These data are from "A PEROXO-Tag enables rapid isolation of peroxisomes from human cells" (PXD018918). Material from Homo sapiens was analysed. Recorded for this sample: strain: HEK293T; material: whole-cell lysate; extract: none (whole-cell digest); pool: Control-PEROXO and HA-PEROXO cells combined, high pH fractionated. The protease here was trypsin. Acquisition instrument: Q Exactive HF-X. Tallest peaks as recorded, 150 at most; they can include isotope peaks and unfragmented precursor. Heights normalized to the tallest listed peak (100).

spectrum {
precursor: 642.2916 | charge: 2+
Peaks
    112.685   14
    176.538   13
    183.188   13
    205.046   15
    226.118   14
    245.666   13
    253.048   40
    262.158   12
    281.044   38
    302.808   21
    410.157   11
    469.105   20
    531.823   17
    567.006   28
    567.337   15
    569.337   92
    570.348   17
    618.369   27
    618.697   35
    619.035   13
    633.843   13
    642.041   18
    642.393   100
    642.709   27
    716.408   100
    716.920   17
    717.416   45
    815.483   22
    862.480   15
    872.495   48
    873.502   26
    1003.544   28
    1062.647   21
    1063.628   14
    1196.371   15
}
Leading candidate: C(mmts)MMGVFPPISR, probability 0.99
Mods: methylthio (MMTS) blocking on C1 | Chemical formula: C55H90N14O13S4 | Mass error: -0.6 ppm | Matched intensity: 47% | Backbone bonds with an ion: 5 of 10 | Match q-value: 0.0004 | Protein match: Nuclear pore complex protein Nup155 (NUP155, O75694) | Residues: 104-114 | Termini: one end was not made by the enzyme | Order taken from the database: C1-M2, P7-R11
Ion assignments: 253.048 (a2), 281.044 (b2), 469.105 (b4), 569.337 (y5), 716.408 (y6), 717.416 (y6 iso1), 815.483 (y7), 872.495 (y8), 873.502 (y8 iso1), 1003.544 (y9)